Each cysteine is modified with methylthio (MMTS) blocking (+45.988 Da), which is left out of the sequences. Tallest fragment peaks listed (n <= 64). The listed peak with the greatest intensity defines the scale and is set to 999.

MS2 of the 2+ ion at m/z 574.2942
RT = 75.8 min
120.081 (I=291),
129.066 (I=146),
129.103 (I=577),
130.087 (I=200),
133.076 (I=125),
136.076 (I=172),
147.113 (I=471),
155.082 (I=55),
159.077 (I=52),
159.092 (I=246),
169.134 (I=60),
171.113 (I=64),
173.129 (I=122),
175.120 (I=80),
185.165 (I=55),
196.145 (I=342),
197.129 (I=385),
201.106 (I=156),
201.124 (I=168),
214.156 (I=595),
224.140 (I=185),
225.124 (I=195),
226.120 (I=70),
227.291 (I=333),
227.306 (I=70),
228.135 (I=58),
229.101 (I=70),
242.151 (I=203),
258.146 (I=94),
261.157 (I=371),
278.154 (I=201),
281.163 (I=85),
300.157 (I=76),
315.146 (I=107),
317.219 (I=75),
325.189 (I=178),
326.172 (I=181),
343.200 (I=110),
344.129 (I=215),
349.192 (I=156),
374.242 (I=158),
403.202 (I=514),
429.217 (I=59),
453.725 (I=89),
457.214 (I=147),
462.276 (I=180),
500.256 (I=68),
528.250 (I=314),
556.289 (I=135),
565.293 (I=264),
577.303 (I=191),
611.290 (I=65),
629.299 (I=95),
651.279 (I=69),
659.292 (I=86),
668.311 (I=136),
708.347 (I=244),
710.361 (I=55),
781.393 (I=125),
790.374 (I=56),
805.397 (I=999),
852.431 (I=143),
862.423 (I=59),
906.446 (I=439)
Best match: QLTPMDLAMK
ID confidence: 0.99
Modifications: none
Elemental formula: C49H86N12O15S2
Precursor mass error: -3.4 ppm
Intensity explained: 63%
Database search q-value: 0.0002
Observed mass: 1146.574 Da
Order taken from the database: Q1-L2
Peaks accounted for: 129.103 y1-H2O; 130.087 y1-NH3; 147.113 y1; 201.106 internal-PM-CO; 214.156 a2; 224.140 b2-H2O; 225.124 b2-NH3; 229.101 internal-PM; 242.151 b2; 278.154 y2; 300.157 internal-DLA; 325.189 b3-H2O; 326.172 b3-NH3; 343.200 b3; 344.129 internal-PMD; 349.192 y3; 403.202 y7 2+; 453.725 y8 2+; 457.214 internal-PMDL; 462.276 y4; 528.250 internal-PMDLA; 565.293 parent-H2O 2+; 577.303 y5; 659.292 internal-PMDLAM; 668.311 b6-H2O; 708.347 y6; 781.393 b7-H2O; 805.397 y7; 852.431 b8-H2O; 906.446 y8

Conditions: Sample from Arabidopsis thaliana. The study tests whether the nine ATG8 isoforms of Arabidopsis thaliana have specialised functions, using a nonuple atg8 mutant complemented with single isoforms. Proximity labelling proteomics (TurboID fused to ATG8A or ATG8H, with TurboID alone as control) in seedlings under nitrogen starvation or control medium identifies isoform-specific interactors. The sample: strain: Col-0; material: seedlings, 7-day-old; extract: streptavidin pull-down of biotinylated proteins, on-bead trypsin digest. The protease used was trypsin. Fragmentation was carried out by HCD, with Orbitrap Exploris 480 as the instrument.